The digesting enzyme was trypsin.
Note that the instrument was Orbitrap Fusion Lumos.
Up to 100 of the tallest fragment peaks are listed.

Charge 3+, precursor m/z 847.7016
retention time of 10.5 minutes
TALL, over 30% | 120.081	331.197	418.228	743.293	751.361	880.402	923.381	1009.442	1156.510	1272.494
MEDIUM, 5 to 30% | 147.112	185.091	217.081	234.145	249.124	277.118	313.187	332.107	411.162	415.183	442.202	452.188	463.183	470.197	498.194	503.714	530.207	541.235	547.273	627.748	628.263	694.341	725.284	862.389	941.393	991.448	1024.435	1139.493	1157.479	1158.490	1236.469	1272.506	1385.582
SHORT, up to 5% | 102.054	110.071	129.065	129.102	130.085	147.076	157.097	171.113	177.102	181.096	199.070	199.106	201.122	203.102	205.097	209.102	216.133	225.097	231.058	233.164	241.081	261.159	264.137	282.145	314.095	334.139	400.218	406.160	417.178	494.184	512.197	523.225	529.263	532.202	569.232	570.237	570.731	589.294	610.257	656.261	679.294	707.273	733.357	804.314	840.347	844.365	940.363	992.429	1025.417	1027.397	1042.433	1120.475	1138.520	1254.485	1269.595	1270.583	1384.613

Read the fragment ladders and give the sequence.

Taking the precursor at m/z 847.7016 with its charge of 3+, we get a neutral mass of 2540.083 Da.

From the C-terminus, the y series, with water plus one proton (19.018) as its origin:
y1 147.112: +128.094 = K
y2 234.145: +87.033 = S
y3 331.197: +97.052 = P
y4 418.228: +87.031 = S
y5 547.273: +129.045 = E
y6 694.341: +147.068 = F
y7 751.361: +57.020 = G
y8 880.402: +129.041 = E
y9 1009.442: +129.040 = E
y10 1156.510: +147.068 = F
y11 1269.595: +113.085 = L/I
y12 1384.613: +115.018 = D
MH+ minus the last y ion: 1156.48 = residues not identified by this step

b ions: N-terminus first, starting mass one proton (1.007):
b 470.197: +469.190 = residues not identified by this step
b 541.235: +71.038 = A
b 628.263: +87.028 = S
b 743.293: +115.030 = D
b 840.347: +97.054 = P
b 941.393: +101.046 = T
b 1042.433: +101.040 = T
b 1272.494: +230.061 = perhaps D + D
b 1385.582: +113.088 = L/I

Joining the ladders at b 1042.433 and y 1384.613: 115.05 = D

So far the sequence reads {469.190}ASDPTTDDLFEEGFESPSK, with masses in place of the unread parts. Read L as L or I.

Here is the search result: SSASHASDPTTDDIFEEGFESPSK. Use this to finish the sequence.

SSASH weighs 469.192, for the gap of 469.190.
Total: 2540.083 Da calculated, 2540.083 Da from the precursor.

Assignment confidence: near certain
Assignments: 102.054 [imm. E], 110.071 [imm. H], 120.081 [imm. F], 129.102 [y1-H2O], 130.085 [y1-NH3], 147.076 [a2], 147.112 [y1], 157.097 [y3-H2O++], 171.113 [int. PT-CO], 177.102 [int. GF-CO], 181.096 [int. PT-H2O], 185.091 [int. SP], 199.070 [int. TD-H2O], 199.106 [int. PT], 203.102 [int. TT], 205.097 [int. GF], 209.102 [int. HA], 216.133 [y2-H2O], 217.081 [int. TD], 225.097 [int. SH], 233.164 [int. IF-CO], 234.145 [y2], 249.124 [int. FE-CO], 261.159 [int. IF], 277.118 [int. FE], 313.187 [y3-H2O], 314.095 [int. TDD-H2O], 331.197 [y3], 332.107 [int. TDD], 334.139 [int. EGF], 400.218 [y4-H2O], 406.160 [int. FEE], 411.162 [int. HASD], 415.183 [int. DPTT], 418.228 [y4], 442.202 [a5], 452.188 [b5-H2O], 463.183 [int. FEEG], 470.197 [b5], 523.225 [b6-H2O], 529.263 [y5-H2O], 530.207 [int. PTTDD], 541.235 [b6], 547.273 [y5], 570.237 [b12-H2O++], 610.257 [b7-H2O], 627.748 [b13-H2O++], 628.263 [b7], 694.341 [y6], 725.284 [b8-H2O], 733.357 [y7-H2O], 743.293 [b8], 751.361 [y7], 840.347 [b9], 862.389 [y8-H2O], 880.402 [y8], 923.381 [b10-H2O], 941.393 [b10], 1009.442 [y9], 1024.435 [b11-H2O], 1042.433 [b11], 1139.493 [y10-NH3], 1156.510 [y10], 1254.485 [b13-H2O], 1269.595 [y11], 1272.494 [b13], 1384.613 [y12], 1385.582 [b14]